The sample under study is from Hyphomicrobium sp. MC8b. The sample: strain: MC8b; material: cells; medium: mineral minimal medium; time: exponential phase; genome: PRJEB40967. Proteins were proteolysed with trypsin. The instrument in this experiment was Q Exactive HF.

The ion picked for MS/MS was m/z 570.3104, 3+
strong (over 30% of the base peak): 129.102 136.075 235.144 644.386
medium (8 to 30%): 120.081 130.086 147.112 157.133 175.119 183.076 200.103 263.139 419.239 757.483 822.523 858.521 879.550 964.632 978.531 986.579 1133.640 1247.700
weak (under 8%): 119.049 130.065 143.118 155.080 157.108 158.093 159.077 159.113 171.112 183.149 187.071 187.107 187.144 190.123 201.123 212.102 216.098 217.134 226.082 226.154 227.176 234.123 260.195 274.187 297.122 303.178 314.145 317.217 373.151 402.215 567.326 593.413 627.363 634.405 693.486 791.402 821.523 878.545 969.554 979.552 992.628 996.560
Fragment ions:
175.119 → y1 +R
419.239 → y3 +PF
644.386 → y5 +PK
858.521 → y7 +TL
986.579 → y8 +Q
1133.640 → y9 +F
567.326 → y9++
1247.700 → y10 +N
263.139 → b2 +YV
157.108 → y1-H2O
158.093 → y1-NH3
402.215 → y3-NH3
627.363 → y5-NH3
969.554 → y8-NH3
235.144 → a2
143.118 → int VA-CO
171.112 → int VA
200.103 → int AQ
226.154 → int PK
314.145 → int AQN
120.081 → immonium F
136.075 → immonium Y
First choice: YVAQNFQTLPKPFR
Conf.: confident
Mods: none
Formula: C81H121N21O20
Calculated mass: 1707.9097 Da
Mass error: -0.2 ppm
Explained intensity: 61%
From protein: Histidine--tRNA ligase (hisS, N0B5Y4)
Neutral mass: 1707.909 Da
Residues the ladder does not order: Y1-V2, A3-Q4, T8-L9, P10-K11, P12-F13